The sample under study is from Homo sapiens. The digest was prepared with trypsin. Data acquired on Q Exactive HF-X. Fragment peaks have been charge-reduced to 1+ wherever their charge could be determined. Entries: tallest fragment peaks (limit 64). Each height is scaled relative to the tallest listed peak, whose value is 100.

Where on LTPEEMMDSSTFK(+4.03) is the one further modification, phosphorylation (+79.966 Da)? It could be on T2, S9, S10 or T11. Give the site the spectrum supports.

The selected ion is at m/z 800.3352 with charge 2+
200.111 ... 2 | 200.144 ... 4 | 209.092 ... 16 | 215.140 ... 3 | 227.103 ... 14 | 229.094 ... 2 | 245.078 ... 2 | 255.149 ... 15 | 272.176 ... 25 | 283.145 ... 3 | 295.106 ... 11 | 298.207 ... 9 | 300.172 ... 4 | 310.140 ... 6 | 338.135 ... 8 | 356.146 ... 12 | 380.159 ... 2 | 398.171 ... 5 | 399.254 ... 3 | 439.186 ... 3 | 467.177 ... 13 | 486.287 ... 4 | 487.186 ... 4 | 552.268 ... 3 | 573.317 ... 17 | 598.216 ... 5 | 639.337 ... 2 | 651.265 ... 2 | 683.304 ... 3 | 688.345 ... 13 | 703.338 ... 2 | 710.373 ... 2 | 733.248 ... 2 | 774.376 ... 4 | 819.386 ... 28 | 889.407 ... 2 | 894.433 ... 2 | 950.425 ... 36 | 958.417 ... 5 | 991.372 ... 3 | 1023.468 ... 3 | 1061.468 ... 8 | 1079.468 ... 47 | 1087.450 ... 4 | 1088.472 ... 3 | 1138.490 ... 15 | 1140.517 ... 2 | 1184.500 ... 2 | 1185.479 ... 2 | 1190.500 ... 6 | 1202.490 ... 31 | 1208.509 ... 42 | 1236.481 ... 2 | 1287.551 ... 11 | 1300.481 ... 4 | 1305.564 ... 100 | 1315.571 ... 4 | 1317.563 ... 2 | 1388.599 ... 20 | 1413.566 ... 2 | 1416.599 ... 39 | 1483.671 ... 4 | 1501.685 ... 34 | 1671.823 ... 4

With the modification on T2 there is a fit to y9 at 1079.468, y10 at 1208.509 and y11 at 1305.564; with it on S9 there is not. T2 accounts for y9 at 1079.468, y10 at 1208.509 and y11 at 1305.564, which S10 cannot do. The site that agrees with y9 at 1079.468, y10 at 1208.509 and y11 at 1305.564 is T2 and not T11. The site of modification is T2; the peptide is LT(+79.97)PEEMMDSSTFK(+4.03).

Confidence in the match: 99%
Peak identities:
| m/z | ion |
|---|---|
| 209.092 | int PE-H2O |
| 227.103 | int PE |
| 295.106 | b2 |
| 298.207 | y2 |
| 338.135 | int PEE-H2O |
| 356.146 | int PEE |
| 399.254 | y3 |
| 486.287 | y4 |
| 487.186 | int PEEM |
| 552.268 | b5-H3PO4 |
| 573.317 | y5 |
| 683.304 | b6-H3PO4 |
| 688.345 | y6 |
| 733.248 | int PEEMMD |
| 819.386 | y7 |
| 950.425 | y8 |
| 1079.468 | y9 |
| 1190.500 | y10-H2O |
| 1208.509 | y10 |
| 1287.551 | y11-H2O |
| 1305.564 | y11 |
| 1388.599 | y12-H3PO4 |